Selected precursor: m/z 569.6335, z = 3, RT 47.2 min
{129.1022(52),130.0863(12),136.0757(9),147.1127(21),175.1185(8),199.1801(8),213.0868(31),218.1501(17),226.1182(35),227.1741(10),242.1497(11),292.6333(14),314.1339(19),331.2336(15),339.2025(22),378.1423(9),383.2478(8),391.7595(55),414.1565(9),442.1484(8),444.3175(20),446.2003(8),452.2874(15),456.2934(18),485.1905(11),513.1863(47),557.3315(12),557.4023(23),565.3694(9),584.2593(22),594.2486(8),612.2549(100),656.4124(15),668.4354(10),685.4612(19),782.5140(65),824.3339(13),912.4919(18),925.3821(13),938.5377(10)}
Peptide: GSC(cam)HAVPDTPQILLAK
How sure: secure
Formula: C74H123N21O23S | Error: -2.0 ppm | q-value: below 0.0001 | From protein: Nebulin (Neb, A0A571BF58) | Order taken from the database: G1-H4, P7-D8
Peak labels:
147.11,y1
218.15,y2
331.23,y3
444.32,y4
557.40,y5
685.46,y6
782.51,y7
391.76,y7²⁺
442.15,b4
513.19,b5
612.25,b6
824.33,b8
925.38,b9
129.10,y1-H2O
130.09,y1-NH3
668.44,y6-NH3
383.25,y7-NH3²⁺
594.25,b6-H2O
414.16,a4
485.19,a5
584.26,a6
199.18,internal-IL-CO
213.09,internal-PD
226.12,internal-PQ
227.17,internal-IL
242.15,internal-QI
314.13,internal-PDT
339.20,internal-PQI
452.29,internal-PQIL
565.37,internal-PQILL

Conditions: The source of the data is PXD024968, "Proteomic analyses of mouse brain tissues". Sample organism: Mus musculus. Proteins were digested with trypsin. Fragment spectra were generated by HCD and measured on Q Exactive HF.